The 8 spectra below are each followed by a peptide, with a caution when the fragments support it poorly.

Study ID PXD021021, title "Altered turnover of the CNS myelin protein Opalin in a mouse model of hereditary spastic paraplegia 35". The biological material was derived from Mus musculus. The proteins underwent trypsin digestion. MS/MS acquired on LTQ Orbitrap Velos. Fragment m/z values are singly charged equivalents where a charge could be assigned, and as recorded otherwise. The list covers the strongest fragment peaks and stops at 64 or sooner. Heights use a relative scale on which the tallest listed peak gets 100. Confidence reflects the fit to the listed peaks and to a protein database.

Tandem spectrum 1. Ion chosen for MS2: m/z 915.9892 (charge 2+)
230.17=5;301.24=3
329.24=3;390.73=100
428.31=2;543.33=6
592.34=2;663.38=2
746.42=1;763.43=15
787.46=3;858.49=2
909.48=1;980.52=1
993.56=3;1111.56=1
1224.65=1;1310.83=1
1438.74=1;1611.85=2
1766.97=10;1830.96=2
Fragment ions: whole tag at 230.17 | a1 at 301.24 | b1 at 329.24 | b2 at 428.31 | b3 at 543.33 | y3 at 592.34 | y4 at 663.38 | b5 at 787.46 | b6 at 858.49 | y6-CH4SO at 909.48 | y7-CH4SO at 980.52 | y8-CH4SO at 1111.56 | y9-CH4SO at 1224.65 | y11-CH4SO at 1438.74 | precursor at 1830.96
Best candidate: (+229.16)-VVDLMAYM(+15.99)ASK(+229.16)E
Posterior probability: 0.90
Modifications: a TMT 6/10/11-plex tag on the N-terminus, oxidation on M8 and a TMT 6/10/11-plex tag on K11 | Molecular formula: C75[13C]8H137N15[15N]2O24S2 | Matched intensity: 21% | Bond coverage: 7 of 11 | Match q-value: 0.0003

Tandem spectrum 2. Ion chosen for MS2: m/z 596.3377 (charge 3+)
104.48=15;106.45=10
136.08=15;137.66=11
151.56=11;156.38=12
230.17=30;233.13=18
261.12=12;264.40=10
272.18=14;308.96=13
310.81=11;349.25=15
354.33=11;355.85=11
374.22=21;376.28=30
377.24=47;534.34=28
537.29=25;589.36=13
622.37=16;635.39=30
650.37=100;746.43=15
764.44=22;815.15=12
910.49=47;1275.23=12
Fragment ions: immonium Y at 136.08 | whole tag at 230.17 | y1 at 376.28 | y3 at 534.34 | b3 at 537.29 | a4 at 622.37 | y4 at 635.39 | b4 at 650.37 | y5-H2O at 746.43 | y5 at 764.44 | b6 at 910.49
Best candidate: (+229.16)-SYGIPYIETSAK(+229.16)
Posterior probability: 0.99
Modifications: a TMT 6/10/11-plex tag on the N-terminus and a TMT 6/10/11-plex tag on K12 | Molecular formula: C77[13C]8H133N15[15N]2O24 | Matched intensity: 56% | Bond coverage: 7 of 11 | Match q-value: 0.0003

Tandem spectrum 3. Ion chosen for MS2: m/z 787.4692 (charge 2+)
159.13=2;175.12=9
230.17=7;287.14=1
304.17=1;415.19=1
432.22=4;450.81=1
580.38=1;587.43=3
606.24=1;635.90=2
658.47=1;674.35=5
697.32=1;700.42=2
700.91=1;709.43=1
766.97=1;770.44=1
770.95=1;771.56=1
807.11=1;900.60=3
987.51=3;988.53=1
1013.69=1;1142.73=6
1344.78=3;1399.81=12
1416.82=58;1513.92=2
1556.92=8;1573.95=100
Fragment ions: y1 at 175.12 | whole tag at 230.17 | y2-NH3 at 287.14 | y2 at 304.17 | y3-NH3 at 415.19 | y3 at 432.22 | b4^2+ at 450.81 | b1 at 587.43 | b7^2+ at 635.90 | b2 at 658.47 | y5 at 674.35 | b8^2+ at 700.42 | b3 at 771.56 | b4 at 900.60 | y8 at 987.51 | b5 at 1013.69 | b6 at 1142.73 | precursor at 1573.95
Best candidate: (+229.16)-K(+229.16)ALELEQER
Posterior probability: 0.99
Modifications: a TMT 6/10/11-plex tag on the N-terminus and a TMT 6/10/11-plex tag on K1 | Molecular formula: C63[13C]8H122N16[15N]2O21 | Matched intensity: 61% | Bond coverage: 8 of 8 | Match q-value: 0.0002

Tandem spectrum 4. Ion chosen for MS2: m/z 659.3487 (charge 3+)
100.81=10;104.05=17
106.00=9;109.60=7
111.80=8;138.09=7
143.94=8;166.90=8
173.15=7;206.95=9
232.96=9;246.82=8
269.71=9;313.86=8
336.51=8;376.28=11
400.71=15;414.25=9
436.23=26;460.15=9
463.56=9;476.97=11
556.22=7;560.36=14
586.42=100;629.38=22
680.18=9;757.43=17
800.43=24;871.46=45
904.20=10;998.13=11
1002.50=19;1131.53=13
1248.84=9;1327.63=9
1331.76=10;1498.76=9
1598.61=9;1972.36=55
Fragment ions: immonium M at 104.05 | y1 at 376.28 | y3 at 586.42 | b7 at 871.46 | b8 at 1002.50 | b9 at 1131.53
Best candidate: (+229.16)-QQDGAAAMEMQPLK(+229.16)
Posterior probability: 0.90
Modifications: a TMT 6/10/11-plex tag on the N-terminus and a TMT 6/10/11-plex tag on K14 | Molecular formula: C78[13C]8H144N20[15N]2O26S2 | Matched intensity: 33% | Bond coverage: 5 of 13 | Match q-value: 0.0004

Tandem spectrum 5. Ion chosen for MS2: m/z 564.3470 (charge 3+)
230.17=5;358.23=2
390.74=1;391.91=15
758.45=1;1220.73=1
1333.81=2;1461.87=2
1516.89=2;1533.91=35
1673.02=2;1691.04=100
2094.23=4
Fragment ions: whole tag at 230.17 | b1 at 358.23 | y6 at 1220.73 | y7 at 1333.81 | precursor at 1691.04
Best candidate: (+229.16)-QIEEQTK(+229.16)K(+229.16)
Posterior probability: 0.65

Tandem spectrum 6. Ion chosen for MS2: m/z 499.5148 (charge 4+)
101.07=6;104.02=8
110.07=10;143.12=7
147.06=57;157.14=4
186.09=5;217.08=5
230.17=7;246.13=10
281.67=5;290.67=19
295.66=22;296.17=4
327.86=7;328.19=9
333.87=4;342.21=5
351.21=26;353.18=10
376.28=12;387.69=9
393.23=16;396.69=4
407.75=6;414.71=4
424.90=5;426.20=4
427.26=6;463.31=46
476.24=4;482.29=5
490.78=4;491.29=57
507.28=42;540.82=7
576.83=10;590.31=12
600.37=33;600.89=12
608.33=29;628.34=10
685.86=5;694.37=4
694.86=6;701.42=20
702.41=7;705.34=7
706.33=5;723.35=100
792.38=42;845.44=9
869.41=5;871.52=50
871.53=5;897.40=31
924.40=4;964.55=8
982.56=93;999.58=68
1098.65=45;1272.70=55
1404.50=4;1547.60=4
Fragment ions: immonium Q at 101.07 | immonium H at 110.07 | int. QG at 186.09 | int. TD at 217.08 | whole tag at 230.17 | y7^3+ at 333.87 | y4-H2O^2+ at 342.21 | y4^2+ at 351.21 | y1 at 376.28 | b1 at 393.23 | y5^2+ at 407.75 | y6-H2O^2+ at 427.26 | y2 at 463.31 | y7-H2O^2+ at 491.29 | b2 at 507.28 | y8-H2O^2+ at 540.82 | b3-H2O at 590.31 | y3 at 600.37 | b3 at 608.33 | y9-NH3^2+ at 628.34 | y10-NH3^2+ at 685.86 | y10^2+ at 694.37 | y4 at 701.42 | b4-H2O at 705.34 | b4-NH3 at 706.33 | b4 at 723.35 | y6 at 871.52 | b5 at 897.40 | y7-NH3 at 982.56 | y7 at 999.58 | y8 at 1098.65 | y9 at 1272.70
Best candidate: (+229.16)-YNTDC(+71.04)VQGLTHSK(+229.16)
Posterior probability: 0.99
Modifications: a TMT 6/10/11-plex tag on the N-terminus, propionamide on C5 and a TMT 6/10/11-plex tag on K13 | Molecular formula: C80[13C]8H141N21[15N]2O27S | Matched intensity: 73% | Bond coverage: 12 of 12 | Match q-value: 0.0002

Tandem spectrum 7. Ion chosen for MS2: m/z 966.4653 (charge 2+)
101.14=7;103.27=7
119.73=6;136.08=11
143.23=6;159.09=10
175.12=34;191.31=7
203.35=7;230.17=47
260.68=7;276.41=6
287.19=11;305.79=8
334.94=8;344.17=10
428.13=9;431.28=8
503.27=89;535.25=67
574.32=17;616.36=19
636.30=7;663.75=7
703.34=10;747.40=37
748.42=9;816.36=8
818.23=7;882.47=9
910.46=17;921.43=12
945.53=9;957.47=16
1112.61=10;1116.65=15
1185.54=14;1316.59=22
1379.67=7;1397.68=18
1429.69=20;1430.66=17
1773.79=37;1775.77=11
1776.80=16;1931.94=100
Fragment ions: immonium Y at 136.08 | immonium W at 159.09 | y1 at 175.12 | whole tag at 230.17 | b1 at 287.19 | y2-NH3 at 344.17 | b3 at 503.27 | y3 at 535.25 | b4 at 616.36 | b5 at 747.40 | a6 at 882.47 | b6 at 910.46 | y7 at 921.43 | precursor-H2O^2+ at 957.47 | y9 at 1185.54 | y10 at 1316.59 | b11-H2O at 1379.67 | b11 at 1397.68 | y11 at 1429.69 | precursor at 1931.94
Best candidate: (+229.16)-GTDIMYTGTLDC(+71.04)WR
Posterior probability: 0.99
Modifications: a TMT 6/10/11-plex tag on the N-terminus and propionamide on C12 | Molecular formula: C81[13C]4H131N20[15N]O26S2 | Matched intensity: 68% | Bond coverage: 8 of 13 | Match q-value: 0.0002

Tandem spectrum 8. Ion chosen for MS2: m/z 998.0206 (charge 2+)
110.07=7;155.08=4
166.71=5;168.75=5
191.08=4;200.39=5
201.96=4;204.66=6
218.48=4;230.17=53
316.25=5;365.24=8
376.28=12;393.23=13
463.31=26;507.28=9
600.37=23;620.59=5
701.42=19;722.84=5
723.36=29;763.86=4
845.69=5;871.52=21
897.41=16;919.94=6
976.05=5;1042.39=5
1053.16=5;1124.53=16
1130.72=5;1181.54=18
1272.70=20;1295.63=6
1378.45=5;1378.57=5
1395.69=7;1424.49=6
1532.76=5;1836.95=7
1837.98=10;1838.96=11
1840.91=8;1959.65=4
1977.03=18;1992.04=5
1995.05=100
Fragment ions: immonium H at 110.07 | whole tag at 230.17 | a1 at 365.24 | y1 at 376.28 | b1 at 393.23 | y2 at 463.31 | b2 at 507.28 | y3 at 600.37 | y4 at 701.42 | b4 at 723.36 | y6 at 871.52 | b5 at 897.41 | b7 at 1124.53 | b8 at 1181.54 | y9 at 1272.70 | b10 at 1395.69 | b11 at 1532.76 | precursor at 1995.05
Best candidate: (+229.16)-YNTDC(+71.04)VQGLTHSK(+229.16)
Posterior probability: 0.99
Modifications: a TMT 6/10/11-plex tag on the N-terminus, propionamide on C5 and a TMT 6/10/11-plex tag on K13 | Molecular formula: C80[13C]8H141N21[15N]2O27S | Matched intensity: 70% | Bond coverage: 10 of 12 | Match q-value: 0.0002